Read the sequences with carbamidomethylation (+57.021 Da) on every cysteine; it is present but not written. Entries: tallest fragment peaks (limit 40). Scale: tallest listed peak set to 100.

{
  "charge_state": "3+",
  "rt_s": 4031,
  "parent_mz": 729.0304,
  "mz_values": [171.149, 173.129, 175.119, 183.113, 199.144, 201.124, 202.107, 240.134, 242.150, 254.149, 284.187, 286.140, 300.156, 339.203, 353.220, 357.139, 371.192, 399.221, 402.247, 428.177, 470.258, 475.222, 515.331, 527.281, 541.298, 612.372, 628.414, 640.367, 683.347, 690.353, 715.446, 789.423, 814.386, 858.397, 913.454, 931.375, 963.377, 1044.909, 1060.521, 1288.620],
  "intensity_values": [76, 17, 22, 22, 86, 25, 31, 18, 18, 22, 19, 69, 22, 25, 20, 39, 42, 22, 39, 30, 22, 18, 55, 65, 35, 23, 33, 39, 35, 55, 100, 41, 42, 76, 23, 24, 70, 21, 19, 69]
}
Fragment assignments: 683.35 -> y(6); 814.39 -> y(7) +M; 913.45 -> y(8) +V; 1060.52 -> y(9) +F; 1288.62 -> y(11) +PM; 858.40 -> y(16)++; 199.14 -> b(2) +VV; 171.15 -> a(2); 357.14 -> int. PSGD; 428.18 -> int. PSGDA
Possible sequences: {"VVISAPSGDAPMFVMGVNHEK": "highly likely"}
Theoretical neutral mass: 2184.0707 Da | Explained intensity: 32% | Protein match: glyceraldehyde-3-phosphate dehydrogenase (phosphorylating) (TPI/GAP, D7FP79) | Species: Ectocarpus siliculosus

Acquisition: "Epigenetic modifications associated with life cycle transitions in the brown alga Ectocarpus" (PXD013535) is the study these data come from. Source organism: Ectocarpus siliculosus. Recorded for this sample: strain: Ec32; material: histones from isolated nuclei; extract: acid-extracted histones, SDS-PAGE gel band, protease digest. The peptides come from proteins digested with trypsin. Fragmentation by HCD; spectra measured on Q Exactive HF-X.